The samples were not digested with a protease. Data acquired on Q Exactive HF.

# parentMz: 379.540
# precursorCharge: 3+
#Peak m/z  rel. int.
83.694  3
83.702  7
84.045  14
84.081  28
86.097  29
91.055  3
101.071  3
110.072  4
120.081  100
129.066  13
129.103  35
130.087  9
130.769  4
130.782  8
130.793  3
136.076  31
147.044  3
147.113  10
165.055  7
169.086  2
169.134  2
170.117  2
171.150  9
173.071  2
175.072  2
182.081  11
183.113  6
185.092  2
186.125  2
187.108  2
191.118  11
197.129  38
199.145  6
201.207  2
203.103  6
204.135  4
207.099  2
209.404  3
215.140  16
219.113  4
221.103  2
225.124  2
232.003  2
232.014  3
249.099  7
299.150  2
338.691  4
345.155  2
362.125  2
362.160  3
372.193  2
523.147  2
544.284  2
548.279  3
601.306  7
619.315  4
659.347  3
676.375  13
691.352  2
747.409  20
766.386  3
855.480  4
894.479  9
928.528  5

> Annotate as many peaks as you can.
147.113 y1
204.135 y2
676.375 y6
338.691 y6^2
747.409 y7
894.479 y8
548.279 b5
129.103 y1-H2O
130.087 y1-NH3
186.125 y2-H2O
187.108 y2-NH3
659.347 y6-NH3
225.124 b2-H2O
372.193 b3-H2O
215.140 a2
191.118 int FA-CO
219.113 int FA
84.045 immonium E-H2O
84.081 immonium K-NH3
86.097 immonium L/I
101.071 immonium Q
120.081 immonium F

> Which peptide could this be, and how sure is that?
* EIFASRQTGK | near certain